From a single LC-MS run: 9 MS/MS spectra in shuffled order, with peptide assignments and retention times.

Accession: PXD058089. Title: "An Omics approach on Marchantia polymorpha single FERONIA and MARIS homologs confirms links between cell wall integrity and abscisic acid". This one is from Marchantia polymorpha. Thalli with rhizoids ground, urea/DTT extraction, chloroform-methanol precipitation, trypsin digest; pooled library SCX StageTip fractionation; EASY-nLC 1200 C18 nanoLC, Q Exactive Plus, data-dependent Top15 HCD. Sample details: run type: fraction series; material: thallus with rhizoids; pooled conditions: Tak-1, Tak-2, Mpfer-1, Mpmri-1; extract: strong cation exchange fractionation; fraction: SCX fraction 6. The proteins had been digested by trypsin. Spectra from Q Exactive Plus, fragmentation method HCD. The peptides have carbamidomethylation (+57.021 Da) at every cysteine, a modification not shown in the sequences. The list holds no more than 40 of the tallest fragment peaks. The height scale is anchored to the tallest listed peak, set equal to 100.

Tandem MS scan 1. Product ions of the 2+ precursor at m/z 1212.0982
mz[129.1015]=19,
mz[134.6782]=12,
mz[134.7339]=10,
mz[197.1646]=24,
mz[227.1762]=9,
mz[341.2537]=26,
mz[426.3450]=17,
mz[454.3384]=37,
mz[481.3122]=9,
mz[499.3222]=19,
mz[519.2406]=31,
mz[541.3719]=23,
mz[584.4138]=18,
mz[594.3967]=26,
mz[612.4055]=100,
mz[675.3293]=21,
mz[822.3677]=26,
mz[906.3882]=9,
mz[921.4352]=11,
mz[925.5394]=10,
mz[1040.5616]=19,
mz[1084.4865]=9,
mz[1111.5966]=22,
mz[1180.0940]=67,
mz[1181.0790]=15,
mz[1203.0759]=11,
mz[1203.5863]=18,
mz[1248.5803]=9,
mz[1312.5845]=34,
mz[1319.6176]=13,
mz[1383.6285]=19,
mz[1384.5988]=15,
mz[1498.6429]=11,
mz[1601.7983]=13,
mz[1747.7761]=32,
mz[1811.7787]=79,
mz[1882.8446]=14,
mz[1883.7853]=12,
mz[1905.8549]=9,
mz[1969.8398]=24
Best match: KVIISAPSEDAPMYVM(ox)GVNEEK [very strong, 99%]
Peak annotations: 519.2406 y4; 675.3293 y6; 822.3677 y7; 921.4352 y8; 1084.4865 y9; 1312.5845 y11; 1383.6285 y12; 1498.6429 y13; 1811.7787 y16; 906.3882 y16 2+; 1882.8446 y17; 1969.8398 y18; 341.2537 b3; 454.3384 b4; 541.3719 b5; 612.4055 b6; 925.5394 b9; 1040.5616 b10; 1111.5966 b11; 1601.7983 b15; 129.1015 y1-H2O; 1747.7761 y16-CH4SO; 1905.8549 y18-CH4SO; 594.3967 b6-H2O; 426.3450 a4; 584.4138 a6; 1180.0940 precursor-CH4SO 2+; 1203.0759 precursor-H2O 2+; 1203.5863 precursor-NH3 2+; 227.1762 internal II
RT: 74.1 min

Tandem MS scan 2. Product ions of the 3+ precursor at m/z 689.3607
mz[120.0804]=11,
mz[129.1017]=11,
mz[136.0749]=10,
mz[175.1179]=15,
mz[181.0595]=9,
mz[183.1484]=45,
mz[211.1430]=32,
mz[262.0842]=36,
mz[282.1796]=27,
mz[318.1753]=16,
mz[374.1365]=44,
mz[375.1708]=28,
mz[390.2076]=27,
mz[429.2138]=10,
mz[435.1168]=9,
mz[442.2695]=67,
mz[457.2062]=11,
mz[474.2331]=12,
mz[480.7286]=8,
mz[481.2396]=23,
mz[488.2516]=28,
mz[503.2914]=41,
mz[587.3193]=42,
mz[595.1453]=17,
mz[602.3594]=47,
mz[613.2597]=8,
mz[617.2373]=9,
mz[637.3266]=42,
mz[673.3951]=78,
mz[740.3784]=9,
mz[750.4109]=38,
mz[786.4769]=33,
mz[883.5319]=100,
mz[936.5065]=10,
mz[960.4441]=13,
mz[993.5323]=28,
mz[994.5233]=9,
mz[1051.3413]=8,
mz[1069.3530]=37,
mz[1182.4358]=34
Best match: NM(ox)IIVPEM(ox)IGSVIGVYNGK [very strong, 99%]
Peak annotations: 318.1753 y3; 481.2396 y4; 637.3266 y6; 750.4109 y7; 936.5065 y9; 993.5323 y10; 740.3784 y14 2+; 262.0842 b2; 375.1708 b3; 488.2516 b4; 587.3193 b5; 960.4441 b8; 129.1017 y1-H2O; 374.1365 internal PEM(ox); 136.0749 Y immonium
Looks chimeric with: EPTFCM(ox)GDDIPLAVLSQR (3+, m/z 689.00): 175.1179 y1; 390.2076 y3; 503.2914 y4; 602.3594 y5; 673.3951 y6; 786.4769 y7; 883.5319 y8; 1069.3530 b9; 1182.4358 b10
RT: 88.0 min

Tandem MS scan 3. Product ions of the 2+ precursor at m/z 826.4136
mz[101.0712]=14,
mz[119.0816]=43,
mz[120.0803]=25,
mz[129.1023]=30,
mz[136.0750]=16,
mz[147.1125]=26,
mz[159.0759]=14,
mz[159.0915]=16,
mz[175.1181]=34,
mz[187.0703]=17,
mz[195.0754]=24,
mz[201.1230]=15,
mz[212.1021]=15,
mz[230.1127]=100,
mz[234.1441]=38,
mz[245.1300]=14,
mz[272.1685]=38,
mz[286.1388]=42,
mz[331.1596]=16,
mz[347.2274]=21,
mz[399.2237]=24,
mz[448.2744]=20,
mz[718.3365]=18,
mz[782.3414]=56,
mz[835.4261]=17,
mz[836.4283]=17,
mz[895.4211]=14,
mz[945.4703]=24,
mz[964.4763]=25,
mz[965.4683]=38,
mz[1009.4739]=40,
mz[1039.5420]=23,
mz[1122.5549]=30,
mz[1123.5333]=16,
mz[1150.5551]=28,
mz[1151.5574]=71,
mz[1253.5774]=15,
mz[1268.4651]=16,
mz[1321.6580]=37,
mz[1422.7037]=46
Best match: GEVLMLNIGSM(ox)STGAR [very strong, 99%]
Peak annotations: 175.1181 y1; 782.3414 y8; 895.4211 y9; 1009.4739 y10; 1122.5549 y11; 1253.5774 y12; 187.0703 b2; 286.1388 b3; 399.2237 b4; 945.4703 y10-CH4SO; 159.0759 a2; 212.1021 internal TGA-H2O; 230.1127 internal TGA
RT: 78.5 min

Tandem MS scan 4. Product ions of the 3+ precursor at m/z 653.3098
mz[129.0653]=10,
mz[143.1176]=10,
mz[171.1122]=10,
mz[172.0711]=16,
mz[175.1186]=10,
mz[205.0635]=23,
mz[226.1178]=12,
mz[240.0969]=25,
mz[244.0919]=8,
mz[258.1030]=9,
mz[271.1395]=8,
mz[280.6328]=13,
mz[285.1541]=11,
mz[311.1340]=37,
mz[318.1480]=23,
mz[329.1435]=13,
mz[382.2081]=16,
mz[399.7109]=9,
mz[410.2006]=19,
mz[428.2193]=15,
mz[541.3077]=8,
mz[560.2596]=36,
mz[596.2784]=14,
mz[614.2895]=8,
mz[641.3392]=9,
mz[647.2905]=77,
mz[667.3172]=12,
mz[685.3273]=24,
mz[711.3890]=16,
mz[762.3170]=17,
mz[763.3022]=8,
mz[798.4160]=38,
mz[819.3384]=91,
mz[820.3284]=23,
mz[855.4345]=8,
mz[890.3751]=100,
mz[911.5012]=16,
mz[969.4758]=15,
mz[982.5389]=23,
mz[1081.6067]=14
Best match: EQAVWALGNVAGDSPQCR [very strong, 99%]
Peak annotations: 175.1186 y1; 560.2596 y4; 280.6328 y4 2+; 647.2905 y5; 762.3170 y6; 819.3384 y7; 890.3751 y8; 329.1435 b3; 614.2895 b5; 685.3273 b6; 798.4160 b7; 855.4345 b8; 969.4758 b9; 240.0969 b2-H2O; 311.1340 b3-H2O; 410.2006 b4-H2O; 596.2784 b5-H2O; 667.3172 b6-H2O; 129.0653 internal AG; 143.1176 internal AV-CO; 171.1122 internal AV; 172.0711 internal GN; 226.1178 internal PQ; 244.0919 internal AGD; 271.1395 internal GNV; 285.1541 internal LGN
RT: 78.1 min

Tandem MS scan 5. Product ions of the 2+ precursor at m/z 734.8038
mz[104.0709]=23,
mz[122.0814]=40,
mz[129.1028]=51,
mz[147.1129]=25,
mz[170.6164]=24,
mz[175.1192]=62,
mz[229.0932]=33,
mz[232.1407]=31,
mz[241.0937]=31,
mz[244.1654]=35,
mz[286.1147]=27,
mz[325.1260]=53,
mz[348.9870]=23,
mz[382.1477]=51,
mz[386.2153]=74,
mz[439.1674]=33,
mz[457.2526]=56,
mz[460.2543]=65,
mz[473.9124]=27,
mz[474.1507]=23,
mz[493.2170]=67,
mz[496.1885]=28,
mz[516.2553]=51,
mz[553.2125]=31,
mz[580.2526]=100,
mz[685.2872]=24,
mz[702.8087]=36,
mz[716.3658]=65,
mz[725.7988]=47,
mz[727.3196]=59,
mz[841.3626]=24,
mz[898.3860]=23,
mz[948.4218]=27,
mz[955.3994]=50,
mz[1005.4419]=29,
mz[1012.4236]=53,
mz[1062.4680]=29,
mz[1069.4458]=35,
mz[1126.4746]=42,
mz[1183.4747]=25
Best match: GGGGGGGGGGGNFSGGM(ox)GR [very strong, 99%]
Peak annotations: 175.1192 y1; 232.1407 y2; 493.2170 y5; 580.2526 y6; 727.3196 y7; 841.3626 y8; 898.3860 y9; 955.3994 y10; 1012.4236 y11; 1069.4458 y12; 1126.4746 y13; 1183.4747 y14; 229.0932 b4; 286.1147 b5; 516.2553 y6-CH4SO; 1062.4680 y13-CH4SO; 325.1260 b6-H2O; 382.1477 b7-H2O; 439.1674 b8-H2O; 496.1885 b9-H2O; 553.2125 b10-H2O; 702.8087 precursor-CH4SO 2+; 725.7988 precursor-H2O 2+
RT: 15.1 min

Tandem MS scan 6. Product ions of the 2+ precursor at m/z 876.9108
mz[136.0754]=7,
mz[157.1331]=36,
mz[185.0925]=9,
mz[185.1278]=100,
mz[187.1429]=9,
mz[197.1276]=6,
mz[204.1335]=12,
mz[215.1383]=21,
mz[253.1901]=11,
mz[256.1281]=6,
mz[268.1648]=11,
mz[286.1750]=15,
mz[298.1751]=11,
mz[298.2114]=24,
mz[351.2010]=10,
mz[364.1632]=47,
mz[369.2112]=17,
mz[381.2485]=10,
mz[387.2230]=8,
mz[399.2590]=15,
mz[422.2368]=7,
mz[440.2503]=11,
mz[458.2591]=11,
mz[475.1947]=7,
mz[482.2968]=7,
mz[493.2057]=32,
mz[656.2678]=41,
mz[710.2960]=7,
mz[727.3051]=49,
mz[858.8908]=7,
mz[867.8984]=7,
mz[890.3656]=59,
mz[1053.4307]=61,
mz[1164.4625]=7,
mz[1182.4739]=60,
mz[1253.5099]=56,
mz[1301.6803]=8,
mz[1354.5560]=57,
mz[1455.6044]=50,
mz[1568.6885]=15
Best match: IALTTAEYYAYECGK [very strong, 99%]
Peak annotations: 204.1335 y2; 364.1632 y3; 493.2057 y4; 656.2678 y5; 727.3051 y6; 890.3656 y7; 1053.4307 y8; 1182.4739 y9; 1253.5099 y10; 1354.5560 y11; 1455.6044 y12; 1568.6885 y13; 185.1278 b2; 298.2114 b3; 399.2590 b4; 475.1947 y4-H2O; 1164.4625 y9-H2O; 381.2485 b4-H2O; 482.2968 b5-H2O; 157.1331 a2; 867.8984 precursor-H2O 2+; 187.1429 internal LT-CO; 197.1276 internal LT-H2O; 215.1383 internal LT; 268.1648 internal ALT-H2O; 286.1750 internal ALT; 387.2230 internal ALTT; 136.0754 Y immonium
RT: 77.1 min

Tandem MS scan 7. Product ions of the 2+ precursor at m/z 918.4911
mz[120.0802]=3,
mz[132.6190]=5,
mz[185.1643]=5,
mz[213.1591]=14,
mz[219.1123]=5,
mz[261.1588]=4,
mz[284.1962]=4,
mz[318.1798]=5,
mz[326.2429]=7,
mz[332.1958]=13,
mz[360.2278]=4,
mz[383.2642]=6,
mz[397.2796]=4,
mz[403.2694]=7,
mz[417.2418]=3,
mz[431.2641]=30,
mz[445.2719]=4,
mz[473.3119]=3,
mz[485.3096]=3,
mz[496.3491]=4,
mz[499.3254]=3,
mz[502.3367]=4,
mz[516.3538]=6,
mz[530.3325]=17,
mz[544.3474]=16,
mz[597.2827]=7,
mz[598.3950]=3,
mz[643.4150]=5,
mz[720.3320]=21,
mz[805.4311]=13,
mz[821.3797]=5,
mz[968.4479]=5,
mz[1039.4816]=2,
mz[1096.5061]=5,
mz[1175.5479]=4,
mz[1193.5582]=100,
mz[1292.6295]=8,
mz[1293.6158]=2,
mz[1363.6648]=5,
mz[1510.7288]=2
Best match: IVLFAVPGAFTPTCSQK [very strong, 99%]
Peak annotations: 720.3320 y6; 821.3797 y7; 968.4479 y8; 1039.4816 y9; 1096.5061 y10; 1193.5582 y11; 597.2827 y11 2+; 1292.6295 y12; 1363.6648 y13; 1510.7288 y14; 213.1591 b2; 326.2429 b3; 473.3119 b4; 544.3474 b5; 643.4150 b6; 1175.5479 y11-H2O; 185.1643 a2; 516.3538 a5; 219.1123 internal FA; 261.1588 internal LF; 318.1798 internal FAV; 332.1958 internal LFA; 360.2278 internal VLF; 431.2641 internal VLFA; 120.0802 F immonium
RT: 89.2 min

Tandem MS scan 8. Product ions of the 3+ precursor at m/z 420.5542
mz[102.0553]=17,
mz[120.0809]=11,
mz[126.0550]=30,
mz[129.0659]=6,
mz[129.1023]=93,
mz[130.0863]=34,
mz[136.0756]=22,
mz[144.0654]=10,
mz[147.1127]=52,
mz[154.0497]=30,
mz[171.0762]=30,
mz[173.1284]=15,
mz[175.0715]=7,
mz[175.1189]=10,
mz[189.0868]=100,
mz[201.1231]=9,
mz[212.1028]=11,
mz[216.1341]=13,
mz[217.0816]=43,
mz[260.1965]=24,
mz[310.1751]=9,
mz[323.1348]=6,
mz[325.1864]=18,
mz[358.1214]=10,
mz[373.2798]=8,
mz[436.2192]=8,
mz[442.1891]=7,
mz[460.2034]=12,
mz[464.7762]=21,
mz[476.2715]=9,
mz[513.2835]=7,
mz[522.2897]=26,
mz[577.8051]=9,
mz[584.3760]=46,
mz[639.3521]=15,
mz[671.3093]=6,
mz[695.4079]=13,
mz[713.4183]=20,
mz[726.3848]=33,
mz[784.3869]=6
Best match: SEDSKEPNLLK [very strong, 99%]
Peak annotations: 147.1127 y1; 260.1965 y2; 373.2798 y3; 584.3760 y5; 713.4183 y6; 464.7762 y8 2+; 522.2897 y9 2+; 217.0816 b2; 129.1023 y1-H2O; 130.0863 y1-NH3; 695.4079 y6-H2O; 513.2835 y9-H2O 2+; 577.8051 y10-H2O 2+; 189.0868 a2; 212.1028 internal PN; 216.1341 internal SK; 325.1864 internal PNL; 460.2034 internal EDSK; 102.0553 E immonium
RT: 31.5 min

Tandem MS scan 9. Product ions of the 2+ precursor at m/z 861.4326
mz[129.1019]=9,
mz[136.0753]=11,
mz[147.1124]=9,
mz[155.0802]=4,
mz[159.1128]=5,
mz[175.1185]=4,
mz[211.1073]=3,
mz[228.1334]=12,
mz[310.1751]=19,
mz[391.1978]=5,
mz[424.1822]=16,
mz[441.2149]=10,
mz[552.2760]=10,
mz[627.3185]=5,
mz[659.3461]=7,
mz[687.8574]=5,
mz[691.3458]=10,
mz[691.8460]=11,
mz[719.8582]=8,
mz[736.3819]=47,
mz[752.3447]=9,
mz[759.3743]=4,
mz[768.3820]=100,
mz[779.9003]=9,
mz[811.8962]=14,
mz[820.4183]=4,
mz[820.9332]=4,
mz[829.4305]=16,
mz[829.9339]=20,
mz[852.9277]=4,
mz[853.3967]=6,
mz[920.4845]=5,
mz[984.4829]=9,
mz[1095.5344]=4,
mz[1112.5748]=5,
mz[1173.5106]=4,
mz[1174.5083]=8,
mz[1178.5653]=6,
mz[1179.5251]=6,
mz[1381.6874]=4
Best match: VSPGPGDKPM(ox)ISVMYK [very strong, 99%]
Peak annotations: 147.1124 y1; 310.1751 y2; 441.2149 y3; 627.3185 y5; 984.4829 y8; 1112.5748 y9; 1381.6874 y12; 691.3458 y12 2+; 719.8582 y13 2+; 768.3820 y14 2+; 811.8962 y15 2+; 1095.5344 b11; 129.1019 y1-H2O; 424.1822 y3-NH3; 920.4845 y8-CH4SO; 659.3461 y12-CH4SO 2+; 687.8574 y13-CH4SO 2+; 736.3819 y14-CH4SO 2+; 759.3743 y14-H2O 2+; 779.9003 y15-CH4SO 2+; 159.1128 a2; 829.4305 precursor-CH4SO 2+; 852.9277 precursor-NH3 2+; 155.0802 internal PG; 552.2760 internal PGPGDK; 136.0753 Y immonium; 691.8460 y12 2+ M+1; 829.9339 precursor-CH4SO 2+ M+1
RT: 57.5 min